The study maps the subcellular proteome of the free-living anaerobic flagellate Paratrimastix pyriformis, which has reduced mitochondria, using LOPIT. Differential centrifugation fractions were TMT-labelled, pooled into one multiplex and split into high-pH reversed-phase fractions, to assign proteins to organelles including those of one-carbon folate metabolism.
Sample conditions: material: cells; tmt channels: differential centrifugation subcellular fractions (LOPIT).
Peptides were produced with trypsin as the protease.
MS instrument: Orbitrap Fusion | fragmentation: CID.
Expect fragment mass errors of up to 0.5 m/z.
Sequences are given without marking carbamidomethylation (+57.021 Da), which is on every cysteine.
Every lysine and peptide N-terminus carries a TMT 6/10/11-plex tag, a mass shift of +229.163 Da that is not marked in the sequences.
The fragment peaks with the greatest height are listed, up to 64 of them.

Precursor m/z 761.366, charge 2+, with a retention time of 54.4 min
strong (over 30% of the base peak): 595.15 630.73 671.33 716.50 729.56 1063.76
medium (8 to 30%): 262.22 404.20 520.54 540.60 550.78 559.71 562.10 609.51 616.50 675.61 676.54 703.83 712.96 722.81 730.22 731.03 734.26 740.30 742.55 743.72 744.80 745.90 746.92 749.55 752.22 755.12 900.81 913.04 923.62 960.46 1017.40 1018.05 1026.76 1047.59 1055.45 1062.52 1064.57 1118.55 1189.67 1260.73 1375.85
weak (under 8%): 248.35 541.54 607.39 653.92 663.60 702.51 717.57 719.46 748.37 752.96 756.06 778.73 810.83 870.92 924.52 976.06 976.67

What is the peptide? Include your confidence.
QETEAATSAAADQ, very high, 99%

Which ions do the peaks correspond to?
262.22 → y2
404.20 → y4
562.10 → y6
734.26 → y8
960.46 → b7
1047.59 → b8
1118.55 → b9
1189.67 → b10
1260.73 → b11
1375.85 → b12
1017.40 → y11-H2O
752.22 → p-H2O(2+)